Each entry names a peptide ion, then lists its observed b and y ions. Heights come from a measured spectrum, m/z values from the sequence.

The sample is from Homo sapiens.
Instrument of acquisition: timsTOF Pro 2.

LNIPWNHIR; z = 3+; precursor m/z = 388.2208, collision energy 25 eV
228.134, 398 = b2
288.203, 253 = y2
411.722, 368 = y6^2
425.262, 184 = y3
468.264, 352 = y7^2
525.286, 201 = y8^2
539.305, 536 = y4
725.384, 510 = y5
822.437, 1000 = y6

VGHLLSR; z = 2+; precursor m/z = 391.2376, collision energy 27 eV
294.156, 553 = b3
375.235, 547 = y3
488.319, 1000 = y4
625.378, 484 = y5
682.399, 453 = y6

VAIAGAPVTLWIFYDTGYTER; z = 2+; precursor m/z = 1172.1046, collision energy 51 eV
412.255, 181 = b5
483.293, 1000 = b6
568.273, 762 = y4
625.294, 638 = y5
679.414, 619 = b8
726.342, 857 = y6
780.461, 314 = b9
841.369, 857 = y7
893.545, 810 = b10
1004.432, 714 = y8
1151.500, 495 = y9
1264.584, 438 = y10
1450.664, 724 = y11
1563.748, 200 = y12

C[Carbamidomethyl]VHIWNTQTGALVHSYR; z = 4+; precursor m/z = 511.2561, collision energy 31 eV
281.640, 200 = y4^2
331.174, 159 = y5^2
338.182, 98 = y2
348.668, 184 = b5^2
387.716, 164 = y6^2
397.165, 1000 = b3
405.689, 155 = b6^2
423.235, 184 = y7^2
425.214, 369 = y3
451.746, 244 = y8^2
456.213, 207 = b7^2
502.270, 440 = y9^2
510.249, 315 = b4
562.273, 283 = y4
566.299, 187 = y10^2
661.342, 424 = y5
691.338, 135 = b12^2
696.329, 207 = b5
774.426, 380 = y6
810.372, 159 = b6
845.463, 118 = y7
902.484, 155 = y8
911.419, 119 = b7
1003.532, 128 = y9
1131.591, 16 = y10